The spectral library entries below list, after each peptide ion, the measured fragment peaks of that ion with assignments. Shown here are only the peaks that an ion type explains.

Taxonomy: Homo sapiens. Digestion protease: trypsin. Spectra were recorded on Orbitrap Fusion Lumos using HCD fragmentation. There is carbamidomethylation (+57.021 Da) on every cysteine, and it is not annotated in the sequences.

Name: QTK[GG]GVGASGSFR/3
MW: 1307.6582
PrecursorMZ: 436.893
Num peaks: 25
120.081 5 imm F
129.065 5 GA internal
145.061 5 SG internal
158.092 5 y1-NH3
159.076 5 AS internal
175.119 20 y1
213.087 8 b2-NH3
268.135 14 y5-H2O 2+
305.162 6 y2-NH3
322.187 9 y2
392.199 7 y3-NH3
399.237 11 K[GG]GV internal
409.221 29 y3
449.214 6 y4-NH3
466.242 63 y4
512.247 8 b4-NH3
535.260 7 y5-H2O
553.274 100 y5
610.332 11 b5-H2O
624.314 16 y6
663.317 12 y7-H2O
667.351 9 b6-H2O
668.345 9 b6-NH3
681.333 42 y7
837.427 9 y9
Assignment confidence: 99%